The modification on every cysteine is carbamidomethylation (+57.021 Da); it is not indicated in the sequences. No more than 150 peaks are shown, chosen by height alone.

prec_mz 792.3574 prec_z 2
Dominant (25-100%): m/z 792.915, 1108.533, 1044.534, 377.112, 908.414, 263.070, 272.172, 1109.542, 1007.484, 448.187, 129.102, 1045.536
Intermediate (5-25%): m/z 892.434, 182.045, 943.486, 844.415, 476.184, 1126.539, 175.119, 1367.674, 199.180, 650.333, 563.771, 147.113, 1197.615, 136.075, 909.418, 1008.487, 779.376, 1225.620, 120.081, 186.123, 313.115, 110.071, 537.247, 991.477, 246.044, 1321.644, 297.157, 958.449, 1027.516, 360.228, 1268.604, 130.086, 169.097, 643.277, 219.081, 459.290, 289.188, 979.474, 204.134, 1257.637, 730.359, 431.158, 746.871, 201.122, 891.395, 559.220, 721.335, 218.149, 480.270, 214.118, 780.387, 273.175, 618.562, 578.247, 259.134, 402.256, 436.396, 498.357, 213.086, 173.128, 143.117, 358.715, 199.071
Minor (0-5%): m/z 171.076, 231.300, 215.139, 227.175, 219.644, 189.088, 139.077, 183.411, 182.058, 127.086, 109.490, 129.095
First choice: DM[+15.9949]NVTVEEINM[+15.9949]TR
Assignment confidence: very high, 99%
Alternative assignments: none
Modifications: oxidation on M2 and oxidation on M11 | Chemical formula: C62H106N18O26S2 | Precursor error: +2.2 ppm | Share of listed intensity explained: 47% | Cleavages seen: 9 of 12 | Protein: Pyruvate, phosphate dikinase (ppdK, B0MAG9) | Position in protein: 640-652 | Organism: Anaerostipes caccae
Fragment assignments: 1108.533 (y9), 1044.534 (y9-CH4SO), 377.112 (b3), 908.414 (y7), 263.070 (b2), 1109.542 (y9 isotope), 1007.484 (y8), 448.187 (a4), 1045.536 (y9-CH4SO isotope), 943.486 (y8-CH4SO), 844.415 (y7-CH4SO), 476.184 (b4), 175.119 (y1), 650.333 (y5), 909.418 (y7 isotope), 1008.487 (y8 isotope), 779.376 (y6), 313.115 (b3-CH4SO), 537.247 (y4), 1321.644 (y11), 891.395 (y7-NH3), 559.220 (b5-H2O), 199.071 (b2-CH4SO)
Probably co-isolated: RMELFSQYAVAAAK, 2+, precursor 792.92. Ions: 147.113 (y1), 218.149 (y2), 289.188 (y3), 459.290 (y5), 892.434 (b7), 1126.539 (b9), 1367.674 (b12)

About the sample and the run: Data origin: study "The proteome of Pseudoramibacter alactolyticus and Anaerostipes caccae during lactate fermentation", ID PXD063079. The study covers Anaerostipes caccae and Pseudoramibacter alactolyticus. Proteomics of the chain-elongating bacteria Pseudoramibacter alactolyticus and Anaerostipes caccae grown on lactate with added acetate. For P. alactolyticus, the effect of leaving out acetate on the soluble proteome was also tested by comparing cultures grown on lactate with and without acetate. Sample conditions: material: cells; time: mid-exponential phase. Proteolysis: trypsin. Fragmentation by HCD; spectra measured on Q Exactive.